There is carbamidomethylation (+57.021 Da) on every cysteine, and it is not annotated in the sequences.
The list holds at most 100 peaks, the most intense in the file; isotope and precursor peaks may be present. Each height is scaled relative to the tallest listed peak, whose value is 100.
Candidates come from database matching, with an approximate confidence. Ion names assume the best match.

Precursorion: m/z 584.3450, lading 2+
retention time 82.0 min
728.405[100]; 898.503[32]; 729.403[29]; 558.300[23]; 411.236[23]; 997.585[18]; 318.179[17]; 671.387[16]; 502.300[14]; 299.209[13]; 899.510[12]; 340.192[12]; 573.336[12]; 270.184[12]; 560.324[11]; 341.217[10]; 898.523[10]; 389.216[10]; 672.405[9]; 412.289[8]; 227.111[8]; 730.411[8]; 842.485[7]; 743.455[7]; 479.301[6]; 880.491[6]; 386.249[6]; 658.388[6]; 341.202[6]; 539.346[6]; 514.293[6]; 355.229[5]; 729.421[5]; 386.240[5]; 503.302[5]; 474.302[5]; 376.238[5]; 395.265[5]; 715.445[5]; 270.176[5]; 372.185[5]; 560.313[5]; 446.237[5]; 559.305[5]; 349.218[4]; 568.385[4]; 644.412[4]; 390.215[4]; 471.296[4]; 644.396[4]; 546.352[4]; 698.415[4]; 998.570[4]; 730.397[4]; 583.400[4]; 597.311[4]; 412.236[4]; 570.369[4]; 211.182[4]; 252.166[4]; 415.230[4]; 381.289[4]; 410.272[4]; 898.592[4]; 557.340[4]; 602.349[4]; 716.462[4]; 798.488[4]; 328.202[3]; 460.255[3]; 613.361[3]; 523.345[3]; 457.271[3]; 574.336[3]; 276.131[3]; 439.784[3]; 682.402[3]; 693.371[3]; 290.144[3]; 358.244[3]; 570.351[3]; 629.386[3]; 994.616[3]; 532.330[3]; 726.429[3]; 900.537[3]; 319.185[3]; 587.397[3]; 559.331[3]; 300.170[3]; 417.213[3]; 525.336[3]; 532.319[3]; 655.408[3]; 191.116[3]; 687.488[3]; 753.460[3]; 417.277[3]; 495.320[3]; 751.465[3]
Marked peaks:
227.111	y2
340.192	y3
411.236	y4
558.300	y5
671.387	y6
728.405	y7
898.523	y9
997.585	y10
270.184	b3
252.166	b3-H2O
479.301	b6-H2O
994.616	b11-H2O
318.179	internal-GLF
341.217	internal-GIGL
389.216	internal-GLFA
319.185	internal-GLF iso1
390.215	internal-GLFA iso1
412.236	y4 iso1
559.305	y5 iso1
729.403	y7 iso1
730.411	y7 iso2
First choice: GLVGIGLFALAH (very strong)
Error: -4.9 ppm; Share of listed intensity explained: 45%; Bond coverage: 8 of 11; Source protein: ER membrane protein complex subunit 5 (MMGT1, Q8N4V1); Position in protein: 8-19; Taxon: Homo sapiens; Observed mass: 1166.675 Da; Cleavage: one end was not made by the enzyme

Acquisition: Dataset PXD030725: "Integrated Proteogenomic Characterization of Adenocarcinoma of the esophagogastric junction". Organism of origin: Homo sapiens. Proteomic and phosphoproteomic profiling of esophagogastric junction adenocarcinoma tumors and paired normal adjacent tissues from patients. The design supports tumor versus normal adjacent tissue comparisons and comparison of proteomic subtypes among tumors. The sample: material: esophagogastric junction tissue. Digestion protease: trypsin. Data were collected on autoflex.